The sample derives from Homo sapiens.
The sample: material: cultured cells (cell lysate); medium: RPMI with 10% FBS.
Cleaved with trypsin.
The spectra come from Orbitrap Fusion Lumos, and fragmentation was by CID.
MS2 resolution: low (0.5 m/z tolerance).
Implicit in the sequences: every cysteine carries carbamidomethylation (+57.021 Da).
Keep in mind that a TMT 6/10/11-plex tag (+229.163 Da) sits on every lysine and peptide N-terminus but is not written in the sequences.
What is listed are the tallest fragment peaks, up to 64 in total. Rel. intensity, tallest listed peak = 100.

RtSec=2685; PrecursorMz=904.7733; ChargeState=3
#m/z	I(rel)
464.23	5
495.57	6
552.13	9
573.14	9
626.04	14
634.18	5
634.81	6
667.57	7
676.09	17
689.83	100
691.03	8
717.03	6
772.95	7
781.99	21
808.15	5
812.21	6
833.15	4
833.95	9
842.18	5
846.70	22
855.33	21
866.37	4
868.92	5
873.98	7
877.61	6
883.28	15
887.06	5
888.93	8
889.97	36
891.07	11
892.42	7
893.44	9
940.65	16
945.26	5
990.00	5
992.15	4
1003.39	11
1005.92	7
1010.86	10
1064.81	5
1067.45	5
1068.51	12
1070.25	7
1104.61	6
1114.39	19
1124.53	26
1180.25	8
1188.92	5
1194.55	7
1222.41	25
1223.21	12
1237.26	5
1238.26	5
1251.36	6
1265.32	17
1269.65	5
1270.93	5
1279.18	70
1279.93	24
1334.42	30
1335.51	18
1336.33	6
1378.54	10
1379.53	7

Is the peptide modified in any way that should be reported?
Modifications to report: none.

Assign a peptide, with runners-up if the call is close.
FRCPEALFQPSFLGMESCGIH
Assignment confidence: almost certain, 99%
Alternatives: -

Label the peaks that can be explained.
  689.83 b9^2+
  1279.18 b20^2+
  889.97 y8
  1334.42 y12
  1222.41 b19^2+
  855.33 b12^2+
  781.99 b11^2+
  1114.39 b17^2+
  1335.51 y12 isotope
  940.65 b14^2+
  626.04 b8^2+
  1003.39 y9
  891.07 y8 isotope
  1378.54 b9
  1010.86 y18^2+
  573.14 y5
  552.13 b7^2+
  1005.92 b15^2+
  667.57 y12^2+
  1379.53 b9 isotope
  495.57 b6^2+
  1237.26 y11
  1238.26 y11 isotope
  833.15 y7

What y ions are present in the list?
y5, y7, y8, y9, y11, y12 and y18.

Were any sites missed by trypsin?
Missed sites: 1, after R2.

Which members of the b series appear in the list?
b6, b7, b8, b9, b11, b12, b14, b15, b17, b19 and b20.

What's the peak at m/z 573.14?
At m/z 573.14 the ion is y5, which denotes the last 5 residues (SCGIH), charge 1+.